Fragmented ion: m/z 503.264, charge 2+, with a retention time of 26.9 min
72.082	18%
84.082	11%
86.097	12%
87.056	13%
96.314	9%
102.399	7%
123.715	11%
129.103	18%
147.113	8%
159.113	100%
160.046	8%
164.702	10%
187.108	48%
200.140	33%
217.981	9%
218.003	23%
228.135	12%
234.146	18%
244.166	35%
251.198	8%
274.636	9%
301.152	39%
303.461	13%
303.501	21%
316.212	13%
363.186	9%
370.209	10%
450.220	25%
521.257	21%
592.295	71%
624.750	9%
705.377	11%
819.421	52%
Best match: SVNIAASESK - high, 99%
Modifications: none
Formula: C41H72N12O17
Theoretical neutral mass: 1004.5138 Da
Intensity explained: 74%
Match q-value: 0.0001
Protein: palmitoyl-protein hydrolase (Dmel\CG6567, Q9VGV9)
Location: 76-85
Species: Drosophila melanogaster
Precursor neutral mass: 1004.513 Da
Order not shown by the fragments: S1-V2
Assigned peaks:
72.08: immonium V
84.08: immonium K-NH3
86.10: immonium L/I
87.06: immonium N
129.10: y1-H2O
147.11: y1
159.11: a2
187.11: b2
200.14: int(NI-CO)
228.14: int(NI)
234.15: y2
301.15: b3
363.19: y3
370.21: int(NIAA)
450.22: y4
521.26: y5
592.30: y6
705.38: y7
819.42: y8

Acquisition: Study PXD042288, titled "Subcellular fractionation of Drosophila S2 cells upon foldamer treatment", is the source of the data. The sample under study is from Drosophila melanogaster. Proteins were subjected to digestion with trypsin. Recorded with HCD fragmentation (instrument: Q Exactive HF).